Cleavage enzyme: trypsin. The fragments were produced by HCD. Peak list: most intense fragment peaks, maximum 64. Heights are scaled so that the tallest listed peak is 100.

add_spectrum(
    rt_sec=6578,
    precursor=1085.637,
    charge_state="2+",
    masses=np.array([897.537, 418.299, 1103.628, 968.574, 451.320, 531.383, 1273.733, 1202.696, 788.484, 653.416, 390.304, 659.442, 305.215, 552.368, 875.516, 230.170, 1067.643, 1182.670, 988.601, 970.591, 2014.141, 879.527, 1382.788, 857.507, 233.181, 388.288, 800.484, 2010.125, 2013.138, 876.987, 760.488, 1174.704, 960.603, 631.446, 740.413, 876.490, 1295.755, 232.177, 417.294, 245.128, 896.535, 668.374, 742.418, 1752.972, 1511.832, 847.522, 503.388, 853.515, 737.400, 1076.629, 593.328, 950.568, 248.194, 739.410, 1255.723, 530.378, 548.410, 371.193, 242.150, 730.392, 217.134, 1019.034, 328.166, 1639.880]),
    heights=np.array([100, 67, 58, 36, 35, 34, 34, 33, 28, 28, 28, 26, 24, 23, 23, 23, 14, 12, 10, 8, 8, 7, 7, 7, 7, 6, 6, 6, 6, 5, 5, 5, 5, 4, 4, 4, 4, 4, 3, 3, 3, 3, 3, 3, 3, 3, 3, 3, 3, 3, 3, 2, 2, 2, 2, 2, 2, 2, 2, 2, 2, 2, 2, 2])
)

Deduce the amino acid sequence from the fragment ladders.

The precursor sits at m/z 1085.637 with charge 2+, so the neutral mass is 2169.259 Da.

y series read C-terminus first; origin at water plus a proton (19.018):
y1 451.320: +432.302 = K(+304.21)
y2 552.368: +101.048 = T
y3 653.416: +101.048 = T
y4 800.484: +147.068 = F
y5 897.537: +97.053 = P
y6 968.574: +71.037 = A
y7 1067.643: +99.069 = V
y8 1182.670: +115.027 = D
y9 1295.755: +113.085 = L/I
y10 1382.788: +87.033 = S
y11 1511.832: +129.044 = E
y12 1639.880: +128.048 = Q
y13 1752.972: +113.092 = L/I
MH+ minus the last y ion: 417.29 = L/I with the terminal +304.21

b series read N-terminus first; origin at a proton (1.007):
b1 418.299: +417.292 = L/I with the terminal +304.21
b2 531.383: +113.084 = L/I
b3 659.442: +128.059 = Q
b4 788.484: +129.042 = E
b5 875.516: +87.032 = S
b6 988.601: +113.085 = L/I
b7 1103.628: +115.027 = D
b8 1202.696: +99.068 = V
b9 1273.733: +71.037 = A

The peptide that matches is (tmtpro)-ILQESIDVAPFTTK(tmtpro), with a calculated mass of 2169.254 Da. Caveat: nothing in these steps tells L from I.

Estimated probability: 0.99
Annotation:
451.320 y1
552.368 y2
653.416 y3
800.484 y4
897.537 y5
968.574 y6
1067.643 y7
1182.670 y8
1295.755 y9
1382.788 y10
1511.832 y11
1639.880 y12
1752.972 y13
876.987 y13^2
418.299 b1
531.383 b2
659.442 b3
788.484 b4
875.516 b5
988.601 b6
1103.628 b7
1202.696 b8
1273.733 b9
879.527 y5-H2O
950.568 y6-H2O
857.507 b5-H2O
970.591 b6-H2O
1255.723 b9-H2O
390.304 a1
503.388 a2
631.446 a3
760.488 a4
847.522 a5
960.603 a6
1174.704 a8
1076.629 p-H2O^2
217.134 internal PF-CO
242.150 internal LQ
245.128 internal PF
371.193 internal LQE
305.215 intact tag